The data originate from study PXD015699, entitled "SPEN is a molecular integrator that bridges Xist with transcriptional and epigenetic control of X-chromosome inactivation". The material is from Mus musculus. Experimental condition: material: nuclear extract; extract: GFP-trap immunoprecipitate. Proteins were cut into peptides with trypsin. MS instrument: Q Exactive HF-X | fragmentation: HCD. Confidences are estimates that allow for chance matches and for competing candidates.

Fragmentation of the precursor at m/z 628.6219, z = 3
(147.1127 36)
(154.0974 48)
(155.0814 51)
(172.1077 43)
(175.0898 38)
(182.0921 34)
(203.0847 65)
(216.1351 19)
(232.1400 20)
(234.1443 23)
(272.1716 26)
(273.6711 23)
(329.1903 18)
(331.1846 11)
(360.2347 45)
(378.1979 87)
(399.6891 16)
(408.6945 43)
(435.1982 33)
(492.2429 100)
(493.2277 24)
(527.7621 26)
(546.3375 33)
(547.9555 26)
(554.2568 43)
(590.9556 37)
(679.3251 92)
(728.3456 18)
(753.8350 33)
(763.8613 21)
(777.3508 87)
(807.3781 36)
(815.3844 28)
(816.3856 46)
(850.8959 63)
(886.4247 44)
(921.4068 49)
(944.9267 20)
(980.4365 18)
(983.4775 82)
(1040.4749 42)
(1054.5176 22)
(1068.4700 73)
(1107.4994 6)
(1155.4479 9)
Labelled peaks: 147.1127 [y1]; 216.1351 [y2-H2O]; 234.1443 [y2]; 378.1979 [y4]; 399.6891 [y8-H2O^2+]; 408.6945 [y8^2+]; 435.1982 [b3]; 493.2277 [y5]; 554.2568 [y11^2+]; 679.3251 [y7]; 753.8350 [b14^2+]; 777.3508 [b7]; 816.3856 [y8]; 921.4068 [b9]; 1040.4749 [a10]; 1068.4700 [b10]; 1107.4994 [y11]
Candidate peptides:
- RYDGGLDSGFHSVDSGSK (firm, 99%)
Modifications: none
Chemical formula: C79H118N24O30
Calculated monoisotopic mass: 1882.8446 Da